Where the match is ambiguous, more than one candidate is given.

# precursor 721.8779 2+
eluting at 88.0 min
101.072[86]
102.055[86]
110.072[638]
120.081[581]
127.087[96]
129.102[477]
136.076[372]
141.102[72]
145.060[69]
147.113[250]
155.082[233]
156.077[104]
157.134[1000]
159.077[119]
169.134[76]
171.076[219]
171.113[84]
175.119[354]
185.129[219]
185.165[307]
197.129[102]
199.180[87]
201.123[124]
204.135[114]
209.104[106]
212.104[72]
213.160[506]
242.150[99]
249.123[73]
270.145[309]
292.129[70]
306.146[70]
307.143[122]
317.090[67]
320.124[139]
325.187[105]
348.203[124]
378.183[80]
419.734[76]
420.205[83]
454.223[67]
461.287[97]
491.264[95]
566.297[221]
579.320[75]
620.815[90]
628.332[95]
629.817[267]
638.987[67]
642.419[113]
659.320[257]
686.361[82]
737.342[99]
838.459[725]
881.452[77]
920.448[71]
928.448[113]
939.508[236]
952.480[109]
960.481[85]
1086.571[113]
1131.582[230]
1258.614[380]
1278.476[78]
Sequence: ALN(deam)GFTPLHIAC(cam)K
ID confidence: 98%
Competing matches: none
Precursor error: +1.7 ppm
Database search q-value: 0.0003
Observed mass: 1441.741 Da
Annotated peaks: imm. H (110.072) | imm. F (120.081) | y1-H2O (129.102) | y1 (147.113) | a2 (157.134) | b2 (185.129) | FT internal (249.123) | GFT internal (306.146) | y2 (307.143) | N(deam)GF internal (320.124) | PLH internal (348.203) | y3 (378.183) | y7²⁺ (419.734) | PLHI internal (461.287) | y4 (491.264) | y11-H2O²⁺ (620.815) | y5 (628.332) | y11²⁺ (629.817) | y12²⁺ (686.361) | y7 (838.459) | y8 (939.508) | b9 (952.480) | y9 (1086.571) | y11 (1258.614)

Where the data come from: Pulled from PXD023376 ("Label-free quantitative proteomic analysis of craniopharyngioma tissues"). Taxon: Homo sapiens. Sample conditions: material: tumor tissue; clinical group: papillary craniopharyngioma. Proteolysis was carried out with trypsin. Acquisition details: instrument Q Exactive Plus, fragmentation HCD.